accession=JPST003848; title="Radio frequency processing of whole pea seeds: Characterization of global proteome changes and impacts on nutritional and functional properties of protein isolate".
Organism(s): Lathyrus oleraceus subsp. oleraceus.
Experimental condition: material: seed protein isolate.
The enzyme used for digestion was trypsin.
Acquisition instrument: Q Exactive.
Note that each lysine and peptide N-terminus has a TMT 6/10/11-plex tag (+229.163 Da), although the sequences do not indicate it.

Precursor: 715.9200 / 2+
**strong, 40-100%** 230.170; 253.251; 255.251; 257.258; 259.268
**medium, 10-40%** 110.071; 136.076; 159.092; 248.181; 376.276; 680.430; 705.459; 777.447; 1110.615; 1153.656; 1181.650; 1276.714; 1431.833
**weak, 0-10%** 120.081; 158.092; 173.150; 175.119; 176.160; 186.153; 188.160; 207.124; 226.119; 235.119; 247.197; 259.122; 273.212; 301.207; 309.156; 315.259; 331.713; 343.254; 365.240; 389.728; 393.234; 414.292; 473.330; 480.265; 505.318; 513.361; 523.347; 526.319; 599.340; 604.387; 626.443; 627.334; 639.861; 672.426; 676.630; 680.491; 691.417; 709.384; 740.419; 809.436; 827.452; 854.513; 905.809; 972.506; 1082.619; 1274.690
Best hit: YSFLSVEK
Confidence: 90%
Modifications: only the fixed ones
Molecular formula: C62[13C]8H109N11[15N]2O18
Monoisotopic mass: 1429.8223 Da
Error: +2.2 ppm
Explained intensity: 23%
Backbone bonds with an ion: 7 of 7
Order not fixed by the main ion series: none
Fragment matches:
230.17 → whole tag
376.28 → y1
136.08 → imm. Y
627.33 → b3
480.27 → b2
827.45 → b5
505.32 → y2
691.42 → y4
365.24 → a1
393.23 → b1
604.39 → y3
120.08 → imm. F
599.34 → a3
740.42 → b4
809.44 → b5-H2O